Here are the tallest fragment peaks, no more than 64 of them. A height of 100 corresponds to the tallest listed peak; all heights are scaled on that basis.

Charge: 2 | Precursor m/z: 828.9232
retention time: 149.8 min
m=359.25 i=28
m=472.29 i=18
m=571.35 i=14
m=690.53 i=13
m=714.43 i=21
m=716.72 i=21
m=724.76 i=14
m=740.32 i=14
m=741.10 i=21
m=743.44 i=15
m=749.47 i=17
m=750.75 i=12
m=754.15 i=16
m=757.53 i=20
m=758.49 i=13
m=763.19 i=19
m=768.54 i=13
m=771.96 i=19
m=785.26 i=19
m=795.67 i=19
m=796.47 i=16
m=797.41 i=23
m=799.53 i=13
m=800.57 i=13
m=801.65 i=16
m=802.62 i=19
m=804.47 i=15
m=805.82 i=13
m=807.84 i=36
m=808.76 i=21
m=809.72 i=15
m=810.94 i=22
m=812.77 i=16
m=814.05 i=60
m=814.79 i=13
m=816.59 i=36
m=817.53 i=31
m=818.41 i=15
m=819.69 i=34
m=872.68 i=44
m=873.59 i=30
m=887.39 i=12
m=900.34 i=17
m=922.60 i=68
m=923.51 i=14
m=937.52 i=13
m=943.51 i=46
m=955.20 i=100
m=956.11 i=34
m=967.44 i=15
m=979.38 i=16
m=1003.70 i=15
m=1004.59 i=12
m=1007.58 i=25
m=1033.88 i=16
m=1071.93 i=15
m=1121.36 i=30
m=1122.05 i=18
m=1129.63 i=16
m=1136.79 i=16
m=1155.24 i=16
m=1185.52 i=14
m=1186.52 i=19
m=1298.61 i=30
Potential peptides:
  LEDLGWADWVLSPR, 0.99
Mods: none
Chemical formula: C77H113N19O22
Precursor error: +0.7 ppm
Explained intensity: 26%
Backbone bonds with an ion: 8 of 13
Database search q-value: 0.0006
Measured neutral mass: 1655.832 Da
Peak identities: 359.25 [y3+]; 472.29 [y4+]; 571.35 [y5+]; 714.43 [b6+]; 757.53 [y6+]; 785.26 [b7+]; 819.69 [parent-H2O++]; 872.68 [y7+]; 873.59 [y7+ isotope]; 900.34 [b8+]; 943.51 [y8+]; 1129.63 [y9+]; 1185.52 [b10+]; 1186.52 [y10+]; 1298.61 [b11+]

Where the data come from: Source organism: Homo sapiens. Recorded for this sample: method: Orbitrap Fusion Lumos, trypsin digest, CID. The digestion used trypsin. Acquired with CID fragmentation. Low-resolution MS/MS; allow 0.5 m/z on fragment masses.